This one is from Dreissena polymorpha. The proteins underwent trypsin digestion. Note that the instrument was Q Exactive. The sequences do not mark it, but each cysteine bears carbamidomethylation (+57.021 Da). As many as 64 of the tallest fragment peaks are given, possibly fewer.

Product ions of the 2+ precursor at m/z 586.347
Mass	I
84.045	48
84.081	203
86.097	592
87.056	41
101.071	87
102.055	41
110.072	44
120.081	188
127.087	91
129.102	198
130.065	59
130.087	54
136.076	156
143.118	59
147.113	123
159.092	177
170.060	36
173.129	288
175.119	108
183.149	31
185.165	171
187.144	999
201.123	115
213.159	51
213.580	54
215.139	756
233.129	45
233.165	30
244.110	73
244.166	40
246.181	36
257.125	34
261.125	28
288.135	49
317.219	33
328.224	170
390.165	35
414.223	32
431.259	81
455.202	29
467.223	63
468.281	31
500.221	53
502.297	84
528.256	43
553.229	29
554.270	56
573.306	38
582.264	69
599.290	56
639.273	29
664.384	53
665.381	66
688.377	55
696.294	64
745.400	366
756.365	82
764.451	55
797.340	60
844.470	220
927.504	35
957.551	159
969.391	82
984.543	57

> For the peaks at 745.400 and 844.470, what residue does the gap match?
The gap is 99.070, which matches valine (V), residue mass 99.068.

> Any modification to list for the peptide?
No modification to report.

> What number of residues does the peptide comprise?
It has 11 residues.

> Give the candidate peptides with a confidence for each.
{"TLLVGWANAVK": "99%"}

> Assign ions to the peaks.
84.08 -> imm(K-NH3), 86.10 -> imm(L/I), 87.06 -> imm(N), 129.10 -> y1-H2O, 130.09 -> y1-NH3, 147.11 -> y1, 159.09 -> imm(W), 185.17 -> int LV-CO, 187.14 -> a2, 213.16 -> int LV, 215.14 -> b2, 244.11 -> int GW, 246.18 -> y2, 257.13 -> int ANA, 317.22 -> y3, 328.22 -> b3, 414.22 -> y8-NH3(2+), 431.26 -> y4, 502.30 -> y5, 688.38 -> y6, 745.40 -> y7, 844.47 -> y8, 957.55 -> y9

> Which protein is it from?
Vacuolar protein sorting-associated protein 41 homolog (DPMN_060078, A0A9D4C4Y4), residues 243 to 253.

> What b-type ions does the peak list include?
b2 and b3.

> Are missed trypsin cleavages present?
The peptide contains none.